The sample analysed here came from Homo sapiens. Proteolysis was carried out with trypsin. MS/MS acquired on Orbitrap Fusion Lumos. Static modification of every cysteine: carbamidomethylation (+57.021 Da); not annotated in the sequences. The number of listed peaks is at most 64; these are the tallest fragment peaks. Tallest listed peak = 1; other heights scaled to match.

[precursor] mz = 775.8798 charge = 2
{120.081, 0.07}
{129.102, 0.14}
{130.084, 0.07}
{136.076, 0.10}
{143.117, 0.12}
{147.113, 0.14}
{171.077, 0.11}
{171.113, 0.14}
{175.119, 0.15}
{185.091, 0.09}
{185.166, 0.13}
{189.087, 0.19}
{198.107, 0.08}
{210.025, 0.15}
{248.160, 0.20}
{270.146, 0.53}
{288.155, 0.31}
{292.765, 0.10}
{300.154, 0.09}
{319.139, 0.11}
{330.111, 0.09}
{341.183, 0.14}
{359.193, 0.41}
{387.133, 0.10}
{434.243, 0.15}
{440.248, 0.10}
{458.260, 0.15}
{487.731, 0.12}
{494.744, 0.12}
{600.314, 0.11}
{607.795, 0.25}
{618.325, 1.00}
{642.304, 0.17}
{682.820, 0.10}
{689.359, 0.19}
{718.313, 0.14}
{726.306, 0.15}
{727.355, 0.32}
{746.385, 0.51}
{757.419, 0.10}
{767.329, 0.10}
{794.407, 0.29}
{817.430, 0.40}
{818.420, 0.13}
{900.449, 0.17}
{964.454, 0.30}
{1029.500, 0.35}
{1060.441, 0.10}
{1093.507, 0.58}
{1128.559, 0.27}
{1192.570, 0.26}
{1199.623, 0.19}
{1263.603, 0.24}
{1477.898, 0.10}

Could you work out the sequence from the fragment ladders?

Precursor m/z 775.8798 at 2+ works out to 1549.745 Da neutral mass.

From the C-terminus, the y series, with water plus one proton (19.018) as its origin:
y1 147.113: +128.095 = K
y2 248.160: +101.047 = T
y3 434.243: +186.083 = W
y5 618.325: +184.082 = a gap that could be P + S
y6 689.359: +71.034 = A
y7 746.385: +57.026 = G
y8 817.430: +71.045 = A
y9 964.454: +147.024 = M(+15.99)
y10 1093.507: +129.053 = E
y11 1192.570: +99.063 = V
y12 1263.603: +71.033 = A
Subtracting the last y ion from MH+: 287.15 = a gap that could be M + R

b series, reading in from the N-terminus, initial value a proton (1.007):
b2 189.087: +188.080 = a gap that could be G + M, or S + T
b3 288.155: +99.068 = V
b4 359.193: +71.038 = A
b5 458.260: +99.067 = V

These singly charged ions give only part of the sequence: [188.080]VAVEM[Oxidation]AGA[184.082]WTK.

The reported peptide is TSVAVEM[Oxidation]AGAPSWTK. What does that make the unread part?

Gap 188.080 -> TS (188.080)
Gap 184.082 -> PS (184.085)
Its calculated mass is 1549.745 Da, and the precursor gives 1549.745.

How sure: secure
Fragment matches: 147.113 (y1); 248.160 (y2); 434.243 (y3); 618.325 (y5); 689.359 (y6); 746.385 (y7); 817.430 (y8); 964.454 (y9); 1093.507 (y10); 1192.570 (y11); 1263.603 (y12); 189.087 (b2); 288.155 (b3); 359.193 (b4); 458.260 (b5); 129.102 (y1-H2O); 130.084 (y1-NH3); 600.314 (y5-H2O); 1029.500 (y10-CH4SO); 171.077 (b2-H2O); 270.146 (b3-H2O); 341.183 (b4-H2O); 440.248 (b5-H2O); 143.117 (internal VA-CO); 171.113 (internal VA); 185.091 (internal PS); 300.154 (internal AVE)